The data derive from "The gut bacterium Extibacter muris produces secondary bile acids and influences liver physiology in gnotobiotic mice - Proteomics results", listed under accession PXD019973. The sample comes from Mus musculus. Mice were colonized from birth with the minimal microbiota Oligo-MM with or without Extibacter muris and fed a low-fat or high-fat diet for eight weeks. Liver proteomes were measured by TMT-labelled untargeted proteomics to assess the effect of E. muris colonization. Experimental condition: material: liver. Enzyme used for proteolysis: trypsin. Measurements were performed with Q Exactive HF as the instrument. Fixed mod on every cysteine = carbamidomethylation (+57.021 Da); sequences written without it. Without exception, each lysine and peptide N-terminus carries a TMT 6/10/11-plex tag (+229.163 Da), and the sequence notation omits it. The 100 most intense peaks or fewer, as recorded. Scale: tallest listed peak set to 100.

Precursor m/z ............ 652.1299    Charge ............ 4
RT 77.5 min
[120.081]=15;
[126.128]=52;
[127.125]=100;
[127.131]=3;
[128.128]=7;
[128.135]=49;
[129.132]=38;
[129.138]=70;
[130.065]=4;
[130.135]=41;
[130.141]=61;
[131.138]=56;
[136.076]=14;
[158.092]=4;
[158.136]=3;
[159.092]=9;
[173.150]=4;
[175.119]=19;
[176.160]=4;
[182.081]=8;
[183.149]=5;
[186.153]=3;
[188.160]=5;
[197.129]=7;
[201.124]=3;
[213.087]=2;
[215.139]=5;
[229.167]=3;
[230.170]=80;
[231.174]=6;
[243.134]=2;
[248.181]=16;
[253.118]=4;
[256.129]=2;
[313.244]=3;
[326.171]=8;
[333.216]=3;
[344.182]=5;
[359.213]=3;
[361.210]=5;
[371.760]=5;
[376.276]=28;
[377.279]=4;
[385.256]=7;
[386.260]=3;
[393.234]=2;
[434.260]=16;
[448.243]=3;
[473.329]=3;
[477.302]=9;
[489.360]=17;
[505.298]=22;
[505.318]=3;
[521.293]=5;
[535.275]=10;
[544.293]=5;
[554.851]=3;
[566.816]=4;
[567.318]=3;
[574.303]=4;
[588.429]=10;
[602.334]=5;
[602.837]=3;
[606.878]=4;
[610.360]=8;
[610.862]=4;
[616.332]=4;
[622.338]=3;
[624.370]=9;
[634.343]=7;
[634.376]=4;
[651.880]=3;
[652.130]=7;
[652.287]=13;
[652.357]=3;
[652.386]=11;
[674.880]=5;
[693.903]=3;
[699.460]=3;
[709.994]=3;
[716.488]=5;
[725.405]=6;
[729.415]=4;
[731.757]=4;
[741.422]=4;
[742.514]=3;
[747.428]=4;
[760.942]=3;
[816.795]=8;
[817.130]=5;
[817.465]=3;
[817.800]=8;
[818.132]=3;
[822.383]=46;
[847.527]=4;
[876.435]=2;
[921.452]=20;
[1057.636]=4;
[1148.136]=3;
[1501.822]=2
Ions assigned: 175.119 y(1), 385.256 y(3), 742.514 y(4), 371.760 y(4)++, 1057.636 y(6), 693.903 y(9)++, 1501.822 y(10), 361.210 b(1), 448.243 b(2), 535.275 b(3), 634.343 b(4), 747.428 b(5), 610.360 b(7)++, 674.880 b(8)++, 725.405 b(9)++, 158.092 y(1)-NH3, 616.332 b(4)-H2O, 729.415 b(5)-H2O, 333.216 a(1), 652.130 parent++++, 602.334 internal KDE, 159.092 imm(W), 230.170 intact tag, 126.128 reporter, 127.125 reporter, 127.131 reporter, 128.128 reporter, 128.135 reporter, 129.132 reporter, 129.138 reporter, 130.135 reporter, 130.141 reporter, 131.138 reporter, 231.174 intact tag M+1, 386.260 y(3) M+1, 610.862 b(7)++ M+1, 652.386 parent++++ M+1
Likeliest peptide: MSSVLKDETVWEKPLR
Confidence: 99%
Modifications: only the fixed ones; Elemental formula: C109[13C]12H200N25[15N]3O32S; Precursor error: -0.5 ppm; Cleavages seen: 13 of 15; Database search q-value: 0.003; Measured neutral mass: 2604.490 Da